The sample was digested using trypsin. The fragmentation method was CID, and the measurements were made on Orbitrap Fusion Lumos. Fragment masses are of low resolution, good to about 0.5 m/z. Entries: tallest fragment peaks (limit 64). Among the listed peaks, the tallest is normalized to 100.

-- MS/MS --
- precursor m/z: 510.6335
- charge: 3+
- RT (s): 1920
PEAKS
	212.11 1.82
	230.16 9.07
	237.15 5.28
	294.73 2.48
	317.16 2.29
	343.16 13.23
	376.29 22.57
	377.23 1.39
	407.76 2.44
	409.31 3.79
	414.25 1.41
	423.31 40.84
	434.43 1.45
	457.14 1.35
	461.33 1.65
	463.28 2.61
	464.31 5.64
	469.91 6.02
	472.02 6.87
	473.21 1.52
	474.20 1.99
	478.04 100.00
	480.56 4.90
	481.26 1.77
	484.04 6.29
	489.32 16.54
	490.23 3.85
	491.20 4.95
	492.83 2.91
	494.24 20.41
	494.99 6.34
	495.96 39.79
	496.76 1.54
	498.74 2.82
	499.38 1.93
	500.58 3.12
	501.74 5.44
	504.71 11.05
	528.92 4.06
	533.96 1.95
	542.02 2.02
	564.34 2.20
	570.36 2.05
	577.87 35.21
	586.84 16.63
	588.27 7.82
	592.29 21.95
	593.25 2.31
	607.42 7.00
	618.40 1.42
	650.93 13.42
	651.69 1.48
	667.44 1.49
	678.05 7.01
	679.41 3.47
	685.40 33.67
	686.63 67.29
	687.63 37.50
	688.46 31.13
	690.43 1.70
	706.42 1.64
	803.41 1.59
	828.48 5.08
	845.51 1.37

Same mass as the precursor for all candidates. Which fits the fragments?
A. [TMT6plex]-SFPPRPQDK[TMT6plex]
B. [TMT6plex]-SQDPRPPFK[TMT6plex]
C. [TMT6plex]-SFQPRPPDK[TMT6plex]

Select C ([TMT6plex]-SFQPRPPDK[TMT6plex]). Matched b and y ions: 8 for A, 5 for B and 16 for C.

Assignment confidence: 99%
What each peak is: 294.73 is y3²⁺ | 317.16 is b1 | 343.16 is y4²⁺ | 376.29 is y1 | 377.23 is y1 M+1 | 423.31 is b5²⁺ | 464.31 is b2 | 469.91 is y6²⁺ | 491.20 is y2 | 504.71 is parent-H2O³⁺ | 564.34 is a3 | 570.36 is y3-H2O | 577.87 is b8²⁺ | 588.27 is y3 | 592.29 is b3 | 593.25 is b3 M+1 | 607.42 is y8²⁺ | 685.40 is y4 | 828.48 is b5-NH3 | 845.51 is b5